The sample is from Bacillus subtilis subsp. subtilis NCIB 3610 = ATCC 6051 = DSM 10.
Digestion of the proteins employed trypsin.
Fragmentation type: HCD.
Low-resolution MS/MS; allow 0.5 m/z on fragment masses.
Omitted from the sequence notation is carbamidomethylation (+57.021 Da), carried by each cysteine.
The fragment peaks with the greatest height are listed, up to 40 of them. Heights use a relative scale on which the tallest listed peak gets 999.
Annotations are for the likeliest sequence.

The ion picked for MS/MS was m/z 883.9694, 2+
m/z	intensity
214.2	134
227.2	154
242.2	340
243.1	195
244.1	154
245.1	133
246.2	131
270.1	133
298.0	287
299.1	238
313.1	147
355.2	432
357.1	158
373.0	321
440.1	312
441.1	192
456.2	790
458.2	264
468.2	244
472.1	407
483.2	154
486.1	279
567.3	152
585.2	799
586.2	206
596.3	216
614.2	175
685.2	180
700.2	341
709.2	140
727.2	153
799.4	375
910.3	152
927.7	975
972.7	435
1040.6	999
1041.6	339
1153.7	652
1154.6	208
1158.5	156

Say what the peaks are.
y4 456.2, y5 585.2, y6 700.2, y7 799.4, y9 1040.6, y10 1153.7, b4 373.0, b5 486.1, b6 614.2, b7 727.2, y2-H2O 270.1, y5-H2O 567.3, y8-NH3 910.3, b3-H2O 298.0, b5-H2O 468.2, b6-H2O 596.3, b7-H2O 709.2, a5 458.2, y9 isotope 1041.6, y10 isotope 1154.6

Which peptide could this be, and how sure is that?
1. EDAGIQIIQVDEPALR (prob. 99%)

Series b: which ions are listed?
b4, b5, b6 and b7.

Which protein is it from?
5-methyltetrahydropteroyltriglutamate--homocysteine methyltransferase (metE, P80877), residues 593 to 608.

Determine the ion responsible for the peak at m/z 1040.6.
mz=1040.6; ion=y9; description=the last 9 residues (IQVDEPALR), charge 1+